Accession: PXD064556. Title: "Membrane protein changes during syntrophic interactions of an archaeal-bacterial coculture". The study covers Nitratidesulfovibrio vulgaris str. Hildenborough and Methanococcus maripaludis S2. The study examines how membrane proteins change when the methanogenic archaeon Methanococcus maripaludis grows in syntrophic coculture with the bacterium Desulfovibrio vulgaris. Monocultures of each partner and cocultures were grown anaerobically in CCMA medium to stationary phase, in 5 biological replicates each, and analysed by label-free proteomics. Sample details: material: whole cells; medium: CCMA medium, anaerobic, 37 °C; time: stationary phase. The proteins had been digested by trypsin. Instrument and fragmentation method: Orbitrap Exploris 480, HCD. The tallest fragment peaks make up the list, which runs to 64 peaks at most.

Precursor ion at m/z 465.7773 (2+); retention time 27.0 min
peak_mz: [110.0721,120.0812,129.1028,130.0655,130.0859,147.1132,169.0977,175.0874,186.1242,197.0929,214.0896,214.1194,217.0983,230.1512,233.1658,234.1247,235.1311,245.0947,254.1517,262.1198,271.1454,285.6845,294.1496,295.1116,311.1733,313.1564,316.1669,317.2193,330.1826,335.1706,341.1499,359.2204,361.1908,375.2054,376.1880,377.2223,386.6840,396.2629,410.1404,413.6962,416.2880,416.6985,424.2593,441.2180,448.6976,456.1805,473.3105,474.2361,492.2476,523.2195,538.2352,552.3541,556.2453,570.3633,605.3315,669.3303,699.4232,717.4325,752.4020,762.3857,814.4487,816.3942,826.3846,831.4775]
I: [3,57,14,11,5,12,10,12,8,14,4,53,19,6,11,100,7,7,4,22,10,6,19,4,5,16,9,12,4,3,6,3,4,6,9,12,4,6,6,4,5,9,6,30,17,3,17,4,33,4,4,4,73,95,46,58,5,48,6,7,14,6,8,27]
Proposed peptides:
#1 VNFPGVGLK | secure
Chemical formula: C44H71N11O11 | Precursor error: +7.1 ppm | Backbone bonds with an ion: 7 of 8 | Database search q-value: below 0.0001 | Source protein: DNA 3'-5' helicase (DVU_0156, Q72FQ7) | Position in protein: 698-706 | Species: Nitratidesulfovibrio vulgaris | Measured neutral mass: 929.540 Da | Order not fixed by the main ion series: G7-L8
Fragment ions:
147.1132: y_1
317.2193: y_3
416.2880: y_4
473.3105: y_5
570.3633: y_6
285.6845: y_6(2+)
717.4325: y_7
359.2204: y_7(2+)
831.4775: y_8
214.1194: b_2
361.1908: b_3
129.1028: y_1-H2O
130.0859: y_1-NH3
814.4487: y_8-NH3
197.0929: b_2-NH3
441.2180: b_4-NH3
186.1242: a_2
254.1517: internal PGV
311.1733: internal PGVG
424.2593: internal PGVGL
120.0812: immonium F
Probably mixed in: NFIDFM(+15.99)K (2+, m/z 465.73): b_2 262.1198, y_2 294.1496, b_3 375.2054, y_4 556.2453, y_5 669.3303, y_6 816.3942